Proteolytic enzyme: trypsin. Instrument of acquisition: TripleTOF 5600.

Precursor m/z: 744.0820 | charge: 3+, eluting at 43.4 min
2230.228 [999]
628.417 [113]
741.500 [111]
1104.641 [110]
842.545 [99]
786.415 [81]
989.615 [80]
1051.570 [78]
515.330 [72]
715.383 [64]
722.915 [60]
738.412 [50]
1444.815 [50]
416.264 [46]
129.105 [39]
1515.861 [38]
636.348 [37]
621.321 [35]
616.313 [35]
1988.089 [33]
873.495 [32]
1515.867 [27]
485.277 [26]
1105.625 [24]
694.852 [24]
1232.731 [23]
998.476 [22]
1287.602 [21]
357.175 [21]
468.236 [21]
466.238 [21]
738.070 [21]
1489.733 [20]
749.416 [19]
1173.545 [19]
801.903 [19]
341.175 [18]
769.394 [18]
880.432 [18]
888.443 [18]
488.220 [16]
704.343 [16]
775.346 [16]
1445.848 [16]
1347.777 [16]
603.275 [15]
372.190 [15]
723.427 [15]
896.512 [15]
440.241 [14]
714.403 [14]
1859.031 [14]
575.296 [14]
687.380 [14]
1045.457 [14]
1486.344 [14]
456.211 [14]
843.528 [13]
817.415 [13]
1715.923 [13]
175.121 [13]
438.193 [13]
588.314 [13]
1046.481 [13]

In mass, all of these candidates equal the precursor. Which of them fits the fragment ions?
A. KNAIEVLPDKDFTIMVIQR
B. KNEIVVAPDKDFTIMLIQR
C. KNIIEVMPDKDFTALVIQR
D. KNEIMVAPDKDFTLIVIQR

Candidate D: KNEIMVAPDKDFTLIVIQR. The counts of b and y ions that match are 6 for A, 8 for B, 8 for C and 27 for D.

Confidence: 99%
Assigned peaks: y1+ 175.121; int(NEI) 357.175; b3+ 372.190; y3+ 416.264; int(PDKD) 456.211; b4-NH3+ 468.236; b4+ 485.277; int(NEIM) 488.220; y4+ 515.330; a5+ 588.314; int(PDKDF) 603.275; b5+ 616.313; b11++ 621.321; y5+ 628.417; a6+ 687.380; b12++ 694.852; y12-NH3++ 714.403; b6+ 715.383; y12++ 722.915; y12++ iso1 723.427; p-H2O+++ 738.070; p-NH3+++ 738.412; y6+ 741.500; y13-H2O++ 749.416; b7-NH3+ 769.394; b7+ 786.415; b14++ 801.903; y7+ 842.545; y15++ 873.495; y8+ 989.615; y18++ 1051.570; y9+ 1104.641; y10+ 1232.731; y11+ 1347.777; y12+ 1444.815; b13+ 1489.733; y13+ 1515.861; b15+ 1715.923; y16+ 1859.031; y17+ 1988.089; p+ 2230.228